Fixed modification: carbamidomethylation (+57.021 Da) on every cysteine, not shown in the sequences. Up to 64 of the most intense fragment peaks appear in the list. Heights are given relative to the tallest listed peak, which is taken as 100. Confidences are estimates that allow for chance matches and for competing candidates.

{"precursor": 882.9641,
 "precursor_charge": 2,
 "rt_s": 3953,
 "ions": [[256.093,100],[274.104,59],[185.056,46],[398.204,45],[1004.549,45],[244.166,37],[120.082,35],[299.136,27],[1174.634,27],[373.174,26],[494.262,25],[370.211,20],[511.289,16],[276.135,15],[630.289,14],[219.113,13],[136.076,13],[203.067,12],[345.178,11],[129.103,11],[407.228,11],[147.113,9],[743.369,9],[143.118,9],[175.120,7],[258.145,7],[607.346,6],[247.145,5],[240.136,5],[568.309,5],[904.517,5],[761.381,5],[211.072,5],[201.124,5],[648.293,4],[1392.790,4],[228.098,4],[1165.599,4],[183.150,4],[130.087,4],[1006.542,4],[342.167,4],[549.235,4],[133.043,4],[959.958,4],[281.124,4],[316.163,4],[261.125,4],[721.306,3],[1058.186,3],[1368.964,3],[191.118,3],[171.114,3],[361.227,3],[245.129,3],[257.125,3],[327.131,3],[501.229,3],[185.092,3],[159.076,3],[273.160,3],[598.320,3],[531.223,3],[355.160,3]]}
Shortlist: {"DSAVFAGLPSNVISYPK": "firm"}
PTMs: none
Molecular formula: C81H125N19O25
Monoisotopic mass: 1763.9094 Da
Intensity explained: 86%
Backbone bonds with an ion: 11 of 16
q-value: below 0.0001
Protein: Peptidase S8/S53 domain-containing protein (HMPREF9195_01547, A0AA87TG59)
Location: 329-345
Peak labels:
256.093 b3-H2O
274.104 b3
185.056 b2-H2O
398.204 int(PSNV)
1004.549 y9
244.166 y2
120.082 imm(F)
299.136 int(PSN)
1174.634 y11
373.174 b4
494.262 y4
511.289 int(PSNVI)
276.135 int(FAG)
630.289 b7-H2O
219.113 int(FA)
136.076 imm(Y)
203.067 b2
345.178 a4
129.103 y1-H2O
407.228 y3
147.113 y1
743.369 b8-H2O
143.118 int(AV-CO)
258.145 int(SAV)
607.346 y5
247.145 int(VF)
240.136 int(SAV-H2O)
761.381 b8
201.124 int(IS)
648.293 b7
130.087 y1-NH3
281.124 int(PSN-H2O)
261.125 int(YP)
191.118 int(FA-CO)
171.114 int(AV)
185.092 int(PS)
159.076 int(SA)
598.320 int(PSNVIS)
355.160 b4-H2O

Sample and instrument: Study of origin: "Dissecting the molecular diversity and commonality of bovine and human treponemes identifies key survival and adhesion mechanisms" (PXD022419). Recorded for this sample: material: cell pellet. Protein digestion was performed with trypsin. Analysis was carried out on Q Exactive.